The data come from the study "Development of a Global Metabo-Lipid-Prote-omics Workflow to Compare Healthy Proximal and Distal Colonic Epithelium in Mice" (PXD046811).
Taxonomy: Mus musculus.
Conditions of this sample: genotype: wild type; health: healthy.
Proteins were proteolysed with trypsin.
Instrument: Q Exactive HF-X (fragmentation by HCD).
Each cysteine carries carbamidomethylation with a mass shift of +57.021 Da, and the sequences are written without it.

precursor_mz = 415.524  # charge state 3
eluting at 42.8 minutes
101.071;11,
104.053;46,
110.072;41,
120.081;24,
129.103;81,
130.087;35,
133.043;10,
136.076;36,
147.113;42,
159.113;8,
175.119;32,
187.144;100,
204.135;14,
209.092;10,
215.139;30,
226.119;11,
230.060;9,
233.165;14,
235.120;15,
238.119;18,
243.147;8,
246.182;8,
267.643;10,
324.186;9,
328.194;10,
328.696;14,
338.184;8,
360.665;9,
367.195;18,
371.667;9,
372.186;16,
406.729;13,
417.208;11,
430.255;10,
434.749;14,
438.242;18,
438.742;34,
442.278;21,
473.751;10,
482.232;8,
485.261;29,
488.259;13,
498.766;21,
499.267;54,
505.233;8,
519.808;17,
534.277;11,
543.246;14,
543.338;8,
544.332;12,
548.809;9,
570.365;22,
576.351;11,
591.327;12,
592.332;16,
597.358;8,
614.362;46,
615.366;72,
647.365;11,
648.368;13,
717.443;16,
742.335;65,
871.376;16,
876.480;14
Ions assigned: y_1 = 175.119, y_2 = 338.184, y_5 = 742.335, y_5++ = 371.667, y_6 = 871.376, immonium M = 104.053, immonium F = 120.081, immonium C(cam) = 133.043, immonium Y = 136.076
Proposed sequence: MNKEPCFYR (prob. 98%)
PTMs: only the fixed ones | Formula: C54H81N15O15S2 | Calculated monoisotopic mass: 1243.5478 Da | Cleavages seen: 4 of 8 | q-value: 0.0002 | Protein: UDP-GlcNAc:betaGal beta-1,3-N-acetylglucosaminyltransferase 7 (B3gnt7, Q8K0J2) | Protein's organism: Mus musculus | Neutral mass: 1243.550 Da | Residues the ladder does not order: M1-K3, P5-F7